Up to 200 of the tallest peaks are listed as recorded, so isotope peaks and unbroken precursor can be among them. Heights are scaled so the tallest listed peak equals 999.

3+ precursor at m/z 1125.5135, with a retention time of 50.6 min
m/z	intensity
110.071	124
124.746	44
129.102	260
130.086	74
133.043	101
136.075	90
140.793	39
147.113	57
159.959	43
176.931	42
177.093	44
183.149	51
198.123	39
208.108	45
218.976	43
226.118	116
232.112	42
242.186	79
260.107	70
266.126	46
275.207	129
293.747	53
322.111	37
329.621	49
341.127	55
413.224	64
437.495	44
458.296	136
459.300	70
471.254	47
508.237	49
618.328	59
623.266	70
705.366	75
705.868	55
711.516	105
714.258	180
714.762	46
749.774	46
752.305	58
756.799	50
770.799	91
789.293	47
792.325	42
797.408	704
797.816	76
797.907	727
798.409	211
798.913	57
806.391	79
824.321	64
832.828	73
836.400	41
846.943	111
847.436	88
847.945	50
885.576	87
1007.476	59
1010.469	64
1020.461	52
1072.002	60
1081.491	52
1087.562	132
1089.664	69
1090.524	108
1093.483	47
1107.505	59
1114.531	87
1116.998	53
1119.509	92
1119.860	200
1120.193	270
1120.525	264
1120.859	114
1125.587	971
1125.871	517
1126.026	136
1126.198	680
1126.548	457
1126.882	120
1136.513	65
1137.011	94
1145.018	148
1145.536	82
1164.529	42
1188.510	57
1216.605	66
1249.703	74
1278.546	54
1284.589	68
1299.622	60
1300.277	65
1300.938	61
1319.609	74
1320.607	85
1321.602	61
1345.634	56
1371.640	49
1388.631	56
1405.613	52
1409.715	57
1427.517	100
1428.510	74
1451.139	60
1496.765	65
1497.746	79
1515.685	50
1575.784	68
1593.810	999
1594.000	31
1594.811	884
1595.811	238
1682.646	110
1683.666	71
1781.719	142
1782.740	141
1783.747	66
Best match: YDKTDESDENDDLAAVPSC[Carbamidomethyl]C[Carbamidomethyl]GFSSPLLIKK, probability 0.99
Modified residues: carbamidomethylation on C19 and carbamidomethylation on C20
Theoretical neutral mass: 3373.5330 Da
Precursor mass error: -4.2 ppm
Share of listed intensity explained: 44%
Bonds covered: 15 of 29
Measured neutral mass: 3373.519 Da
Peak assignments:
| m/z | ion |
|---|---|
| 147.113 | y1 |
| 275.207 | y2 |
| 711.516 | y6 |
| 885.576 | y8 |
| 1089.664 | y10 |
| 1249.703 | y11 |
| 1409.715 | y12 |
| 705.366 | y12^2+ |
| 1496.765 | y13 |
| 1593.810 | y14 |
| 797.408 | y14^2+ |
| 846.943 | y15^2+ |
| 508.237 | b4 |
| 623.266 | b5 |
| 752.305 | b6 |
| 1427.517 | b12 |
| 714.258 | b12^2+ |
| 770.799 | b13^2+ |
| 1682.646 | b15 |
| 1781.719 | b16 |
| 129.102 | y1-18 |
| 130.086 | y1-17 |
| 1575.784 | y14-18 |
| 832.828 | b15-18^2+ |
| 1119.509 | p-18^3+ |
| 242.186 | internal-IK |
| 133.043 | Imm-C(cam) |
| 136.075 | Imm-Y |
| 705.868 | y12^2+ isotope |
| 714.762 | b12^2+ isotope |
| 797.907 | y14^2+ isotope |
| 798.409 | y14^2+ 2nd isotope |
| 798.913 | y14^2+ 3rd isotope |
| 1428.510 | b12 isotope |
| 1594.811 | y14 isotope |
| 1595.811 | y14 2nd isotope |

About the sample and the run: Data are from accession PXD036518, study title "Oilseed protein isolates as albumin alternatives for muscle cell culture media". Experimental condition: organism: Brassica napus; material: rapeseed protein isolate; extract: alkaline extraction, acid precipitation, soluble at pH 7.2, ultrafiltration 3 kDa. Protease used: trypsin. MS2 spectra: HCD, acquired on Orbitrap Exploris 480.